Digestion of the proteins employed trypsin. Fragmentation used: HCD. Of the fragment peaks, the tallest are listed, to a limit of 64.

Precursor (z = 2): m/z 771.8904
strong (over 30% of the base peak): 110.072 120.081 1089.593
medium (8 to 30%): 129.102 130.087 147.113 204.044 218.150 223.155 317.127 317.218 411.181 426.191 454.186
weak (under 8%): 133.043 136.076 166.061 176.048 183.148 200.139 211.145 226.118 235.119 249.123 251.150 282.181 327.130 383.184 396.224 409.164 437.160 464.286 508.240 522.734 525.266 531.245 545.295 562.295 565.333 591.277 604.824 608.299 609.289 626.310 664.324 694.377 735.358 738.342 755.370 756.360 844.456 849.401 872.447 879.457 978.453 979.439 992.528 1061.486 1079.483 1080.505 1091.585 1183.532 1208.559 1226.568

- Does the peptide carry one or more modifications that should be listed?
  Yes, specifically carbamylation on the N-terminus and carbamidomethylation on C1.

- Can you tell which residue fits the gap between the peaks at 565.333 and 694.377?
  Delta = 129.044; match: glutamate (E) (residue mass 129.043).

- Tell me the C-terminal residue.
  Lysine, i.e. K.

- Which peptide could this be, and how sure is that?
    [Carbamyl]-C[Carbamidomethyl]LHPLANETFVAK - 0.99

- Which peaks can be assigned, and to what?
  147.11 y1+, 218.15 y2+, 317.22 y3+, 464.29 y4+, 565.33 y5+, 694.38 y6+, 879.46 y8+, 1089.59 y10+, 545.30 y10++, 204.04 b1+, 317.13 b2+, 454.19 b3+, 664.32 b5+, 735.36 b6+, 849.40 b7+, 978.45 b8+, 1079.48 b9+, 1226.57 b10+, 129.10 y1-H2O+, 130.09 y1-NH3+, 200.14 y2-H2O+, 604.82 y11-H2O++, 1061.49 b9-H2O+, 531.25 b9-H2O++, 1208.56 b10-H2O+, 176.05 a1+, 426.19 a3+, 183.15 int. PL-CO, 211.15 int. PL, 223.16 int. LH-CO, 235.12 int. HP, 249.12 int. TF, 251.15 int. LH, 282.18 int. PLA, 396.22 int. PLAN, 525.27 int. PLANE, 626.31 int. PLANET, 110.07 immonium H, 120.08 immonium F, 133.04 immonium C(cam)

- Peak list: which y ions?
  y1, y2, y3, y4, y5, y6, y8 and y10.

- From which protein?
  Four and a half LIM domains protein 1 (FHL1, Q13642), residues 71 to 83.

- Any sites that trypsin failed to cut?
  It has none.